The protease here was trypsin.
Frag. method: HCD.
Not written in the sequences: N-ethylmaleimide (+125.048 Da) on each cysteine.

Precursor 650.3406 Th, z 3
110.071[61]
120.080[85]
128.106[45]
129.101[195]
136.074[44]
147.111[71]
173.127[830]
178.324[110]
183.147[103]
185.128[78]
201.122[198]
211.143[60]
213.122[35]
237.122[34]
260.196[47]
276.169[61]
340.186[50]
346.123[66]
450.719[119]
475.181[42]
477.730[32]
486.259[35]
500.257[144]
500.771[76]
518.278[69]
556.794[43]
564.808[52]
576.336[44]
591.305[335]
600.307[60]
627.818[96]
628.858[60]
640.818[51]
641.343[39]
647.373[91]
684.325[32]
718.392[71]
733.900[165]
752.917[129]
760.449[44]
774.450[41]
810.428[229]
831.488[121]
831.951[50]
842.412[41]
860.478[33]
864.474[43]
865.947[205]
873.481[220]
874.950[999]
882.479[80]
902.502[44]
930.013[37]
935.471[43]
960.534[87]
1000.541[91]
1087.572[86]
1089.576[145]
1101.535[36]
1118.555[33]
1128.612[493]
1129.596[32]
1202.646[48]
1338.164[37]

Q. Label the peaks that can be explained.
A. {"874.950": "y(15)^2", "173.127": "a(2)", "1128.612": "y(10)", "810.428": "y(14)^2", "865.947": "y(15)-H2O^2", "201.122": "b(2)", "129.101": "y(1)-H2O", "752.917": "y(13)^2", "831.488": "y(7)", "450.719": "b(8)-H2O^2", "120.080": "imm F", "185.128": "AL internal", "718.392": "y(6)", "147.111": "y(1)", "518.278": "y(4)", "346.123": "EDT internal", "276.169": "FK internal", "628.858": "y(11)^2", "564.808": "y(10)^2", "260.196": "y(2)", "902.502": "y(8)", "1118.555": "b(10)"}

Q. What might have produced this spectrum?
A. TVEDTFKPEALTVEELK
ID confidence: high